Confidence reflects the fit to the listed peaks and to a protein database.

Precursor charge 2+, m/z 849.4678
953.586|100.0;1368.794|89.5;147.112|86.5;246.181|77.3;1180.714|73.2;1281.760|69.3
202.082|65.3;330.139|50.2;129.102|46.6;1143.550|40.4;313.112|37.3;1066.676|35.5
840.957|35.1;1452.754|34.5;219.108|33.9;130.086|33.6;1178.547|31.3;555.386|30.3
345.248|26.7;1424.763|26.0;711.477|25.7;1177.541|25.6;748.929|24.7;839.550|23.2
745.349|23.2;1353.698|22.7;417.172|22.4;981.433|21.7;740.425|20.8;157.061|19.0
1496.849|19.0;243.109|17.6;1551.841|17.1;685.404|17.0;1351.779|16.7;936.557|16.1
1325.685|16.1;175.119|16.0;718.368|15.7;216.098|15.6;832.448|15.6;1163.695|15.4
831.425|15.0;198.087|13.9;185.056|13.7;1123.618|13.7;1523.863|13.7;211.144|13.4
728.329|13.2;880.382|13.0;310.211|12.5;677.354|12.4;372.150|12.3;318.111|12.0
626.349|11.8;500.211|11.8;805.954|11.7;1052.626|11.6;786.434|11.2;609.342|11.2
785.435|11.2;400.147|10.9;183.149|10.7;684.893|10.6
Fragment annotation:
- 147.112: y1 +K
- 246.181: y2 +V
- 345.248: y3 +V
- 555.386: y5 +PI
- 839.550: y7 +QR
- 953.586: y8 +N
- 1066.676: y9 +I
- 1180.714: y10 +N
- 1281.760: y11 +T
- 1368.794: y12 +S
- 684.893: y12^2+
- 1496.849: y13 +Q
- 748.929: y13^2+
- 805.954: y14^2+ +N
- 202.082: b2 +SN
- 330.139: b3 +Q
- 417.172: b4 +S
- 745.349: b7 +TNI
- 1143.550: b10 +NQR
- 1353.698: b12 +PI
- 677.354: b12^2+
- 1452.754: b13 +V
- 129.102: y1-18
- 130.086: y1-17
- 936.557: y8-17
- 1163.695: y10-17
- 1351.779: y12-17
- 740.425: y13-17^2+
- 185.056: b2-17
- 313.112: b3-17
- 400.147: b4-17
- 500.211: b5-18
- 728.329: b7-17
- 718.368: b13-17^2+
- 1325.685: a12
- 1424.763: a13
- 840.957: p-17^2+
- 183.149: internal PI-28
- 198.087: internal QS-18
- 211.144: internal PI
- 216.098: internal QS
- 243.109: internal NQ
- 310.211: internal PIV
Best candidate: SNQSTNINQRPIVVK
Probability correct: 99%
Chemical formula: C71H124N24O24
Monoisotopic mass: 1696.9220 Da
Precursor error: -0.6 ppm
Backbone bonds with an ion: 12 of 14
Neutral mass: 1696.921 Da
Order taken from the database: Q9-R10, P11-I12

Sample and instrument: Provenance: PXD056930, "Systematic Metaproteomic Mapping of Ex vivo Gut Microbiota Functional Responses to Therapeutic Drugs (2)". Sample details: organism: human gut metagenome; material: feces (ex vivo cultured gut microbiota). Digest: trypsin. The instrument in this experiment was Orbitrap Exploris 480; ions were fragmented by HCD.